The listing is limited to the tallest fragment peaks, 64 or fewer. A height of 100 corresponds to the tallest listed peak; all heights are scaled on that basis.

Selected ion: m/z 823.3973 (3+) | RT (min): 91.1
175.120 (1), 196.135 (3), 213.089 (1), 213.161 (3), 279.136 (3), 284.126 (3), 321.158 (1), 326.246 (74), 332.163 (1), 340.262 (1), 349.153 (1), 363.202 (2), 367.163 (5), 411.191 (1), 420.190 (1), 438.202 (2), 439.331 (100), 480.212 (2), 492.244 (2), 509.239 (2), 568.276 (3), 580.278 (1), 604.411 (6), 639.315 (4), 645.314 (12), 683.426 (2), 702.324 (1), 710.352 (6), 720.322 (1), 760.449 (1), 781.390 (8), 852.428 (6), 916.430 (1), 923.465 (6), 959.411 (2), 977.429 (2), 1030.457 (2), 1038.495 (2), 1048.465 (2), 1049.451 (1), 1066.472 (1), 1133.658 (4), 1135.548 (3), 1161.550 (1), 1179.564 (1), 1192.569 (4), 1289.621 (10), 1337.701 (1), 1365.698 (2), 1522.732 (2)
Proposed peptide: SPADTTFTSSALPGPDAAAAFESTR
Chance of being right: 99%
Mods: none
Chemical formula: C106H162N28O40
Theoretical neutral mass: 2467.1503 Da
Precursor mass error: +8.0 ppm
Explained intensity: 29%
Bond coverage: 14 of 24
Species: Ixodes scapularis
Observed mass: 2467.170 Da
Order taken from the database: S1-F7, T8-A11, S23-T24
Explained peaks: 175.120: y1; 284.126: int. PAD; 363.202: y3; 367.163: int. PGPD; 438.202: int. PGPDA; 492.244: y4; 509.239: int. PGPDAA; 568.276: y11^2+; 639.315: y5; 645.314: y13^2+; 710.352: y6; 720.322: b7; 781.390: y7; 852.428: y8; 923.465: y9; 977.429: b10-H2O; 1038.495: y10; 1048.465: b11-H2O; 1066.472: b11; 1135.548: y11; 1161.550: b12-H2O; 1179.564: b12; 1192.569: y12; 1289.621: y13

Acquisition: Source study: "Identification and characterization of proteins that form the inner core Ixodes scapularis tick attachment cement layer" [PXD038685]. Species listed for the study: Ixodes scapularis and Oryctolagus cuniculus. Sample details: extract: urea protein extract, trypsin digest. The digestion used trypsin. What were the spectra measured on? Q Exactive HF.